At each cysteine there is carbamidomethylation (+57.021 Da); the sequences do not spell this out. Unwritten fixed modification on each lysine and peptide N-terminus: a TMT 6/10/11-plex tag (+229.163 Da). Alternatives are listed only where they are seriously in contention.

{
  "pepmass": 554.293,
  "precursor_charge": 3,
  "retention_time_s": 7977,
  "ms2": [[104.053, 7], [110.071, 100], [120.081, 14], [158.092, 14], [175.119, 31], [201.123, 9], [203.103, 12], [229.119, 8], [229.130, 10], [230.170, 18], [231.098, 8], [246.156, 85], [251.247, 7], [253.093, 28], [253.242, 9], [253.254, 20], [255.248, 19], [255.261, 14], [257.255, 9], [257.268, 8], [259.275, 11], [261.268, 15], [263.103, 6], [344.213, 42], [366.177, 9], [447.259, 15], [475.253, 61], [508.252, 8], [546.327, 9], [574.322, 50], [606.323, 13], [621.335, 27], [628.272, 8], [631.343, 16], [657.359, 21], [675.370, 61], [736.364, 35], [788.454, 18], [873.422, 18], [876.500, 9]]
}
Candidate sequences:
#1 NMVTLHDLFDAR (high, 99%)
Modified residues: only the fixed ones
Matched intensity: 80%
Cleavages seen: 10 of 11
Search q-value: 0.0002
Protein: Small ribosomal subunit protein uS2m (MGAL_10B036326, A0A8B6HTW9)
Neutral mass: 1659.857 Da
Order not fixed by the main ion series: F9-D10
Ions assigned:
* 104.053 = immonium M
* 110.071 = immonium H
* 120.081 = immonium F
* 158.092 = y1-NH3
* 175.119 = y1
* 201.123 = int. VT
* 229.119 = int. DL
* 229.130 = y2-NH3
* 230.170 = cleaved tag
* 246.156 = y2
* 253.093 = int. HD
* 263.103 = int. FD
* 344.213 = b1
* 366.177 = int. LHD
* 447.259 = a2
* 475.253 = b2
* 508.252 = y4
* 546.327 = a3
* 574.322 = b3
* 621.335 = y5
* 657.359 = b4-H2O
* 675.370 = b4
* 736.364 = y6
* 788.454 = b5
* 873.422 = y7

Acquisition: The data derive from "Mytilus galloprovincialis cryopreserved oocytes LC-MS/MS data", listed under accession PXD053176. Species sampled: Mytilus galloprovincialis. Sample details: material: oocytes; multiplexed conditions: seawater control, DMSO 1.5 M, ethylene glycol 1.5 M, each cryoprotectant with flash freezing or monitored slow freezing; fraction: 6. Digested with trypsin. Acquired on LTQ Orbitrap Elite.